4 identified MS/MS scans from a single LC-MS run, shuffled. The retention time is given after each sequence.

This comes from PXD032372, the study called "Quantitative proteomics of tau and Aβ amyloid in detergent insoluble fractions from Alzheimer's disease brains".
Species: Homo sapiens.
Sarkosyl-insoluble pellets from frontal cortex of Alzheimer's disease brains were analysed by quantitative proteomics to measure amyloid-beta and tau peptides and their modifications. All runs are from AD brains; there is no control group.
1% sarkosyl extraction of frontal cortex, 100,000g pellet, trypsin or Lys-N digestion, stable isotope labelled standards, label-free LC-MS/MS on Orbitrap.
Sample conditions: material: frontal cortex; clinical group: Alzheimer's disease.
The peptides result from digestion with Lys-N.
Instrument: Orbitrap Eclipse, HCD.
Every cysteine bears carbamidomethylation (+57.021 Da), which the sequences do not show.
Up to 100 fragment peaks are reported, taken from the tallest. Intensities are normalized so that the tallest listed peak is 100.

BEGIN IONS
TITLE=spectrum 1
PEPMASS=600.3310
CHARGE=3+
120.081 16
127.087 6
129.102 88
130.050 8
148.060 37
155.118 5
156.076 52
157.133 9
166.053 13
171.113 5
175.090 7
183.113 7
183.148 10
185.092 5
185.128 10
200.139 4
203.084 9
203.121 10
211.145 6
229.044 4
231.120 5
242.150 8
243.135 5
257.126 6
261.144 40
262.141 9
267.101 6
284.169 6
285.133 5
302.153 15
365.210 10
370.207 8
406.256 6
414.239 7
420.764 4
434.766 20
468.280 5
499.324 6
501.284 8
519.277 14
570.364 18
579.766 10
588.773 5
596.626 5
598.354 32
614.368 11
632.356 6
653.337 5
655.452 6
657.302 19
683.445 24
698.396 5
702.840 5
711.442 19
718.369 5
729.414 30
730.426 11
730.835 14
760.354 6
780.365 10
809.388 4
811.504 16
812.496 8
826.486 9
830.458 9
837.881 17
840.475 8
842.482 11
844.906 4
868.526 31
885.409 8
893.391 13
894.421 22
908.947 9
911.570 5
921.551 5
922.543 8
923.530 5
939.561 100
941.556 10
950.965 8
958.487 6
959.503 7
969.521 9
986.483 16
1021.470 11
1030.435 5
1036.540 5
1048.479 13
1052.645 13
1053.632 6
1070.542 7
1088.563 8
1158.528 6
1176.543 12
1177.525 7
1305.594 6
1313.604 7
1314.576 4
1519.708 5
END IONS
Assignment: KATSPLIEETPIGSIKD (99%)
Peak labels:
m/z 183.113: b2-NH3
m/z 200.139: b2
m/z 243.135: b5²⁺
m/z 262.141: y2
m/z 365.210: y7²⁺
m/z 370.207: b4-H2O
m/z 519.277: y5
m/z 570.364: a6
m/z 598.354: b6
m/z 632.356: y6
m/z 683.445: a7
m/z 711.442: b7
m/z 729.414: y7
m/z 830.458: y8
m/z 840.475: b8
m/z 959.503: y9
m/z 969.521: b9
m/z 1070.542: y10-H2O
Probable second peptide in the scan: KAMVALIDVFHQYSGREGDKH, 4+, precursor 601.06. Ions: y1 156.076, y2 284.169, b5 501.284, b6 614.368, b8 842.482, y8 885.409, y9 1048.479, y10 1176.543
Elution time: 65.9 minutes

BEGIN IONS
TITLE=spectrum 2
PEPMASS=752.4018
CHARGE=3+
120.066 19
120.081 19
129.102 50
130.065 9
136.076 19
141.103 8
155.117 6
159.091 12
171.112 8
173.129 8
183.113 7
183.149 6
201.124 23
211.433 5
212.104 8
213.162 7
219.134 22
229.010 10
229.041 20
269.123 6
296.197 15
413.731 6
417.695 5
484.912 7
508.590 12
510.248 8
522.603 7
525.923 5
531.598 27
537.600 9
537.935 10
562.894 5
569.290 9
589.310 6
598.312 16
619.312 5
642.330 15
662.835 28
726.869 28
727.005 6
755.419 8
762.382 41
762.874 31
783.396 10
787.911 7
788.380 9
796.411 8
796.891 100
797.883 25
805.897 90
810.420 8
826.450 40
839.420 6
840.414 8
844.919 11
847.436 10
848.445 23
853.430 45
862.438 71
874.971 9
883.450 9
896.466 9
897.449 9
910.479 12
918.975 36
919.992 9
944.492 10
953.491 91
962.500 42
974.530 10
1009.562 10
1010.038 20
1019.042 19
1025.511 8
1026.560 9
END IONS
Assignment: KRNQDLAPNSAEQASILSLVT (99%)
Peak labels:
m/z 120.066: y1
m/z 201.124: y2-H2O
m/z 212.104: int PN
m/z 213.162: int LV
m/z 219.134: y2
m/z 413.731: b7²⁺
m/z 589.310: b11-H2O²⁺
m/z 598.312: b11²⁺
m/z 642.330: b5
m/z 662.835: b12²⁺
m/z 726.869: b13²⁺
m/z 755.419: b6
m/z 762.382: b14²⁺
m/z 796.891: b15-H2O²⁺
m/z 805.897: b15²⁺
m/z 826.450: b7
m/z 853.430: b16-H2O²⁺
m/z 862.438: b16²⁺
m/z 910.479: b17-NH3²⁺
m/z 918.975: b17²⁺
m/z 953.491: b18-H2O²⁺
m/z 962.500: b18²⁺
m/z 1010.038: b19-H2O²⁺
m/z 1019.042: b19²⁺
Elution time: 83.2 minutes

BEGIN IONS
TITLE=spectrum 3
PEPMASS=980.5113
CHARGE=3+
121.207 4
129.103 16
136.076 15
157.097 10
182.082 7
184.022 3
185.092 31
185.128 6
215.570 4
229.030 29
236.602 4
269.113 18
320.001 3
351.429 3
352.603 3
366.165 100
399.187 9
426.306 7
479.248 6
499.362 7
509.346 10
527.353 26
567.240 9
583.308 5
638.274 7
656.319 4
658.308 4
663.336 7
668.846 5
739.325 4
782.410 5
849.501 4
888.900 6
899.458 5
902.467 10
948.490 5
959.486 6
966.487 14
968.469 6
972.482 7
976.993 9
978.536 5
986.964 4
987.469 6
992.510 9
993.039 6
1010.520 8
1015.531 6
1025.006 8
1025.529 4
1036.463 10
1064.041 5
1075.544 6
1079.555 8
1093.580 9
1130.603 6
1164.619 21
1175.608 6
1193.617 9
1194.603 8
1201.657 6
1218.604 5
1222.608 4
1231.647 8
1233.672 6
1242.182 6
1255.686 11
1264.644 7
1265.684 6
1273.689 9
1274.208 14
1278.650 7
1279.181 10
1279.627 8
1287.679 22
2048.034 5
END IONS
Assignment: KILATPPQEDAPSVDIANIRM(ox)PSLPSY (99%)
Peak labels:
m/z 136.076: Imm-Y
m/z 157.097: int PS-CO
m/z 182.082: y1
m/z 185.092: int PS
m/z 185.128: int LA
m/z 269.113: y2
m/z 366.165: y3
m/z 399.187: int PSVD
m/z 426.306: b4
m/z 479.248: y4
m/z 499.362: a5
m/z 509.346: b5-H2O
m/z 527.353: b5
m/z 567.240: int PPQED
m/z 583.308: int PSVDIA
m/z 638.274: int PPQEDA
m/z 663.336: y6
m/z 902.467: y8-CH4SO
m/z 966.487: y8
m/z 972.482: y18-H2O²⁺
m/z 978.536: b19-H2O²⁺
m/z 1079.555: y9
m/z 1093.580: b10
m/z 1130.603: b21-NH3²⁺
m/z 1164.619: b11
m/z 1175.608: y10-H2O
m/z 1193.617: y10
m/z 1222.608: b23-NH3²⁺
m/z 1264.644: y11
m/z 1279.181: b24-NH3²⁺
m/z 1287.679: b24²⁺
Elution time: 99.3 minutes

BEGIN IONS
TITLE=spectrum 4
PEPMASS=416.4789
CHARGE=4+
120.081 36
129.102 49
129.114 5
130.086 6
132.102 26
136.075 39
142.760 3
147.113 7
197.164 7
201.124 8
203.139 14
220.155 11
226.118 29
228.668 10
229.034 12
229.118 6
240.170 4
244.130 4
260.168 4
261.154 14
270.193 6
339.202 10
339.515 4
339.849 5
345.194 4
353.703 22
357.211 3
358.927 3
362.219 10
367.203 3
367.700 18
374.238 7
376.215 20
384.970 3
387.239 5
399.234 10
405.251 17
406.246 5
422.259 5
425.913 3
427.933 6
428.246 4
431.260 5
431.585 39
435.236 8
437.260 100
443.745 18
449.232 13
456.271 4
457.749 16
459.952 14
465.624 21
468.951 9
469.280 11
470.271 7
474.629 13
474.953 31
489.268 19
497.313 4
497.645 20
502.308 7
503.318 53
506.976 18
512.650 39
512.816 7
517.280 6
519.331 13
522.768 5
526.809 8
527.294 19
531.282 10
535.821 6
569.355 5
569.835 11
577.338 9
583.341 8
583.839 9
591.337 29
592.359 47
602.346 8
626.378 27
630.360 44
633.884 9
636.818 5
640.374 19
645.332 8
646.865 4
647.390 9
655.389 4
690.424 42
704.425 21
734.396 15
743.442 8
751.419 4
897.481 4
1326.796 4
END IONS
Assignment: KDRITHYFIDLNK (99%)
Peak labels:
m/z 120.081: Imm-F
m/z 129.102: y1-H2O
m/z 129.114: Imm-R
m/z 130.086: y1-NH3
m/z 136.075: Imm-Y
m/z 147.113: y1
m/z 226.118: b2-H2O
m/z 244.130: b2
m/z 261.154: y2
m/z 357.211: y3-NH3
m/z 367.203: b6-H2O²⁺
m/z 367.700: b6-NH3²⁺
m/z 374.238: y3
m/z 376.215: b6²⁺
m/z 449.232: b7-NH3²⁺
m/z 457.749: b7²⁺
m/z 489.268: y4
m/z 522.768: b8-NH3²⁺
m/z 531.282: b8²⁺
m/z 602.346: y5
m/z 636.818: b10-NH3²⁺
m/z 645.332: b10²⁺
m/z 734.396: b6-NH3
m/z 751.419: b6
Elution time: 51.2 minutes